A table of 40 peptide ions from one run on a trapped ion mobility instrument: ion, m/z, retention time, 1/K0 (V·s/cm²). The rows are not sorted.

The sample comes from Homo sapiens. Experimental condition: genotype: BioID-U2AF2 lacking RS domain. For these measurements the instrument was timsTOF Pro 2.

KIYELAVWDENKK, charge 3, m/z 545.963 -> 1/K0 0.871, RT 55.3 min
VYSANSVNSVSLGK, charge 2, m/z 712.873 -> 1/K0 1.015, RT 50.1 min
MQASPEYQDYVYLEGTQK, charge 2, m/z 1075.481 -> 1/K0 1.227, RT 67.9 min
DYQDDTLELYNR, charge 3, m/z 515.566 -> 1/K0 0.815, RT 62.9 min
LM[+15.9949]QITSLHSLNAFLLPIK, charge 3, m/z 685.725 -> 1/K0 0.930, RT 90.9 min
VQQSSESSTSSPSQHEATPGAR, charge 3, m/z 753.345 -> 1/K0 0.918, RT 23.5 min
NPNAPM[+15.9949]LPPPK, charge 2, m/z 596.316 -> 1/K0 0.940, RT 41.8 min
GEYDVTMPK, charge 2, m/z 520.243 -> 1/K0 0.882, RT 48.6 min
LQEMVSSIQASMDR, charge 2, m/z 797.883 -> 1/K0 1.059, RT 64.1 min
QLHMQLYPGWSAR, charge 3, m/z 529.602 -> 1/K0 0.860, RT 64.6 min
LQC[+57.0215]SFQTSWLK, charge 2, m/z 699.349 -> 1/K0 1.002, RT 68.3 min
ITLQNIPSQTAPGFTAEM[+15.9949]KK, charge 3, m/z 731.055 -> 1/K0 1.014, RT 61.7 min
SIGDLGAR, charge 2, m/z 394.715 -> 1/K0 0.780, RT 57.4 min
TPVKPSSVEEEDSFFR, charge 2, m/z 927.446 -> 1/K0 1.139, RT 58.7 min
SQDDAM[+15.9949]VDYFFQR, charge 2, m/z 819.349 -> 1/K0 1.060, RT 69.0 min
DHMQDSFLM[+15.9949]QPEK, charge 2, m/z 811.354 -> 1/K0 1.051, RT 50.9 min
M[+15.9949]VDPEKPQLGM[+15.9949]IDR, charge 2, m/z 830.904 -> 1/K0 1.089, RT 47.2 min
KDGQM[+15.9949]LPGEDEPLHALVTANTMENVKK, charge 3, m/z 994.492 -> 1/K0 1.175, RT 64.3 min
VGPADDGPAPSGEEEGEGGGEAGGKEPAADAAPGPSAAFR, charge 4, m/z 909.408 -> 1/K0 1.095, RT 56.9 min
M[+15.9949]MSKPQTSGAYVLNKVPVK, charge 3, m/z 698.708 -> 1/K0 1.041, RT 51.4 min
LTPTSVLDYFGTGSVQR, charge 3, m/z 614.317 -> 1/K0 0.905, RT 87.4 min
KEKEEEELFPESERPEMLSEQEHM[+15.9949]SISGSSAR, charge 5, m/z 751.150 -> 1/K0 1.016, RT 57.1 min
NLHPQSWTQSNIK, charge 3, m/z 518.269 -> 1/K0 0.835, RT 43.2 min
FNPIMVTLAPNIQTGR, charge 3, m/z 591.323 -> 1/K0 0.923, RT 85.4 min
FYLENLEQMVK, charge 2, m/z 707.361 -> 1/K0 1.084, RT 85.1 min
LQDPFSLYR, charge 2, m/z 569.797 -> 1/K0 0.918, RT 72.1 min
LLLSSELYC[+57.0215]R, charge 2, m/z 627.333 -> 1/K0 0.979, RT 67.1 min
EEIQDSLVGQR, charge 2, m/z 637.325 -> 1/K0 0.965, RT 50.5 min
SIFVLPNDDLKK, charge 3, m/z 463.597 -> 1/K0 0.804, RT 64.3 min
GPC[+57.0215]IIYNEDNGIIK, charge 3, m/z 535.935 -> 1/K0 0.844, RT 65.3 min
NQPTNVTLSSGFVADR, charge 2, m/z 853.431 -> 1/K0 1.094, RT 60.4 min
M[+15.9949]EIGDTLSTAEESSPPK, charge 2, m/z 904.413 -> 1/K0 1.119, RT 55.1 min
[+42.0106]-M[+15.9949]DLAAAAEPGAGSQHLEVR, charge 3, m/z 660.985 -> 1/K0 0.974, RT 62.1 min
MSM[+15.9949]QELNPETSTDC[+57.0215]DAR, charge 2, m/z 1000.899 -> 1/K0 1.153, RT 45.1 min
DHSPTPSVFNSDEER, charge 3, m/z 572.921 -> 1/K0 0.824, RT 45.7 min
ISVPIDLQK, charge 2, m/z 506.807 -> 1/K0 0.854, RT 63.1 min
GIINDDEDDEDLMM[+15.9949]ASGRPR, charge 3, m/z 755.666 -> 1/K0 1.025, RT 59.7 min
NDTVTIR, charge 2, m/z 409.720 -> 1/K0 0.780, RT 59.6 min
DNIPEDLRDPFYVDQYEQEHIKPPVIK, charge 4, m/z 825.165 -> 1/K0 1.060, RT 80.6 min
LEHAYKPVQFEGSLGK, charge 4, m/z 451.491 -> 1/K0 0.811, RT 48.7 min